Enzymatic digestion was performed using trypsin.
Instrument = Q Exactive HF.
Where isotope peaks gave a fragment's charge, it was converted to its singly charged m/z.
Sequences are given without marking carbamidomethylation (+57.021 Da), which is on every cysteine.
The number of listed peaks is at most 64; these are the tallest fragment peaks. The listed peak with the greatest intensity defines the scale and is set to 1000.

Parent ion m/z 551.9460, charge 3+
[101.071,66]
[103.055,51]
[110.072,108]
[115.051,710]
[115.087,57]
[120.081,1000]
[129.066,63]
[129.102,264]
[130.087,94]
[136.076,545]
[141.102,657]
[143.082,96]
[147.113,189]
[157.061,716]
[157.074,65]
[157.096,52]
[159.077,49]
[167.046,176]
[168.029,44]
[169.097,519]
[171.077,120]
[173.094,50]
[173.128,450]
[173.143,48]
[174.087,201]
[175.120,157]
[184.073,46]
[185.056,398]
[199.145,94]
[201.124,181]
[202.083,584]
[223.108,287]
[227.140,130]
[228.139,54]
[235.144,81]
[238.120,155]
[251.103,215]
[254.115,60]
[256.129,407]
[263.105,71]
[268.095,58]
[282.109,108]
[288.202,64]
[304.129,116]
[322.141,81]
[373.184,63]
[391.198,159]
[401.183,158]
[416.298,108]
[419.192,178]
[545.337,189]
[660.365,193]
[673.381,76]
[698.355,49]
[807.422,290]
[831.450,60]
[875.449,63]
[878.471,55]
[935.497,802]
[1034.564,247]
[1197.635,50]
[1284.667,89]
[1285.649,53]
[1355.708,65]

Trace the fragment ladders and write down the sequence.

In neutral form, the 3+ precursor at m/z 551.9460 has a mass of 1652.816 Da.

y ions, from the C-terminus, starting at water plus a proton (19.018):
y1 147.113: +128.095 = K
y3 416.298: +269.185 = a gap that could be L/I + R
y4 545.337: +129.039 = E
y5 660.365: +115.028 = D
y6 807.422: +147.057 = F
y7 878.471: +71.049 = A
y8 935.497: +57.026 = G
y9 1034.564: +99.067 = V
y10 1197.635: +163.071 = Y
y11 1284.667: +87.032 = S
y12 1355.708: +71.041 = A
Going from the last y ion to the whole peptide (MH+): 298.12 = an open gap

Combined: <298.12>ASYVGAFDE<269.185>K. These steps give only the mass of each gap.

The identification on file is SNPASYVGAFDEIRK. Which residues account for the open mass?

298.12: SNP, 298.128 by calculation
269.185: IR, 269.185 by calculation
The peptide's calculated mass is 1652.816 Da.

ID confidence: 99%
Peak annotations: int(GA-CO) at 101.071, F immonium at 120.081, int(GA) at 129.066, y1-H2O at 129.102, y1-NH3 at 130.087, Y immonium at 136.076, int(PA-CO) at 141.102, y1 at 147.113, int(VG) at 157.096, int(AS) at 159.077, int(PA) at 169.097, a2 at 174.087, b2-H2O at 184.073, b2-NH3 at 185.056, b2 at 202.083, int(SY-CO) at 223.108, int(PAS-H2O) at 238.120, int(SY) at 251.103, int(PAS) at 256.129, int(FD) at 263.105, b3-NH3 at 282.109, int(ASY-H2O) at 304.129, int(ASY) at 322.141, int(YVGA) at 391.198, y3 at 416.298, int(PASY) at 419.192, y4 at 545.337, y5 at 660.365, y6 at 807.422, y7 at 878.471, y8 at 935.497, y9 at 1034.564, y10 at 1197.635, y11 at 1284.667, y12 at 1355.708